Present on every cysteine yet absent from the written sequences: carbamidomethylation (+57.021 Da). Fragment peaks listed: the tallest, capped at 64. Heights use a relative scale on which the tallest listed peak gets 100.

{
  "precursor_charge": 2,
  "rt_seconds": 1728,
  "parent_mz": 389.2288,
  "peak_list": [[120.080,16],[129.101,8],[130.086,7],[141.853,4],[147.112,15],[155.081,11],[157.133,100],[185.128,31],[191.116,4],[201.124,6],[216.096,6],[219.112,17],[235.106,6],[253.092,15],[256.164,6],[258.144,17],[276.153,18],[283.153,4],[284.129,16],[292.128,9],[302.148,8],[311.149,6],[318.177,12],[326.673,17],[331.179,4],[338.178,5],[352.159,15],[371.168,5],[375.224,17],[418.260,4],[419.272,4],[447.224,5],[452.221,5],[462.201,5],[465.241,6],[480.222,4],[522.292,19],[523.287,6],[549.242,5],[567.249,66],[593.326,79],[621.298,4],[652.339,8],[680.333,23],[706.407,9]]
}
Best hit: ALAFVEK
P(correct): 99%
Not ruled out: none
Elemental formula: C37H60N8O10
Calculated mass: 776.4432 Da
Precursor mass error: -0.2 ppm
Intensity explained: 58%
Cleavages seen: 6 of 6
Protein's organism: Caenorhabditis elegans
Order taken from the database: none
Peak assignments:
- 147.112: y(1)
- 276.153: y(2)
- 375.224: y(3)
- 522.292: y(4)
- 593.326: y(5)
- 706.407: y(6)
- 185.128: b(2)
- 256.164: b(3)
- 129.101: y(1)-H2O
- 130.086: y(1)-NH3
- 258.144: y(2)-H2O
- 157.133: a(2)
- 191.116: internal-AF-CO
- 219.112: internal-AF
- 318.177: internal-AFV
- 447.224: internal-AFVE
- 120.080: Imm-F

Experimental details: Sample from Caenorhabditis elegans. Enzyme used for proteolysis: trypsin. MS2 spectra: HCD, acquired on Orbitrap Exploris 480.